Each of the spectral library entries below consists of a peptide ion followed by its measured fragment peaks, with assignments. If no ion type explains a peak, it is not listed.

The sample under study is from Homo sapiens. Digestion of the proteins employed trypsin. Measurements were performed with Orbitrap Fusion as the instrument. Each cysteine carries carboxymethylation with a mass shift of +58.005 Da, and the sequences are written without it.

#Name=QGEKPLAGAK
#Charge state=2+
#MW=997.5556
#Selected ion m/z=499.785
m/z (Th)	I	label
129.102	579	y1-H2O
130.087	115	y1-NH3
147.113	179	y1
218.151	53	y2
275.172	130	y3
297.122	48	b3-H2O
339.205	70	internal-PLAG
346.210	97	y4
410.238	49	internal-PLAGA
459.294	40	y5
490.784	529	p-H2O^2
491.280	999	p-NH3^2
556.350	470	y6
684.442	58	y7
$$$$
Estimated probability: 99%

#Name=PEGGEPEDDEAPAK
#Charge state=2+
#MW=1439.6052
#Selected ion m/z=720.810
m/z (Th)	I	label
129.103	999	y1-H2O
130.087	52	y1-NH3
147.113	65	y1
199.109	184	a2
201.125	77	y2-NH3
227.104	235	b2
284.126	80	b3
315.205	200	y3
341.150	56	b4
386.244	74	y4
442.199	64	a5
470.192	130	b5
486.224	65	y9^2
874.380	62	y8
971.448	316	y9
1214.539	162	y12
$$$$
Estimated probability: 99%